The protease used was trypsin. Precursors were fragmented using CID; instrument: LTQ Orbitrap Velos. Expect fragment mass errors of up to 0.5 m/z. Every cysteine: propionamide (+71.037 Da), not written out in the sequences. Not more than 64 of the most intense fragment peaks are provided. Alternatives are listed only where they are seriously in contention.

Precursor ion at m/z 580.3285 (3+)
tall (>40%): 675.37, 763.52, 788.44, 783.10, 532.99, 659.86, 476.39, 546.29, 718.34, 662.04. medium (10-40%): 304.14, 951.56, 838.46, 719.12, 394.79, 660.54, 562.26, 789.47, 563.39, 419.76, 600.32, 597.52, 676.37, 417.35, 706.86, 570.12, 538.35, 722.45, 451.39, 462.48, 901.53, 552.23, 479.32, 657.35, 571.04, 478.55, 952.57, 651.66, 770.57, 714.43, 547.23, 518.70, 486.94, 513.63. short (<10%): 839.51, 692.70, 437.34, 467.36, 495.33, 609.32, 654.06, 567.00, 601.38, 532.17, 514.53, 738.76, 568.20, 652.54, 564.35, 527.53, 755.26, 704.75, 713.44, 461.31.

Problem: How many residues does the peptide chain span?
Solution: The peptide has 16 residues.

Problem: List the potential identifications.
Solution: TKPQAVAAAIIEELER, 99%

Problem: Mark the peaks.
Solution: y2 = 304.14, y3 = 417.35, y4 = 546.29, y5 = 675.37, y6 = 788.44, y6++ = 394.79, y7 = 901.53, y7++ = 451.39, y8++ = 486.94, y13++ = 706.86, y14++ = 755.26, b9 = 838.46, b9++ = 419.76, b10 = 951.56, b10++ = 476.39, b11++ = 532.99, b12++ = 597.52, b13++ = 662.04, b14++ = 718.34, b15++ = 783.10, y5-H2O = 657.35, y4 13C = 547.23, y5 13C = 676.37, y6 13C = 789.47, b9 13C = 839.51, b10 13C = 952.57

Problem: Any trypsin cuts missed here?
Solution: Zero.

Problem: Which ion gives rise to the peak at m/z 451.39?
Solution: m/z 451.39 is assigned as y7++, that is, the last 7 residues (IIEELER), charge 2+.

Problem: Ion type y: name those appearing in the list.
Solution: y2, y3, y4, y5, y6, y7, y8, y13 and y14.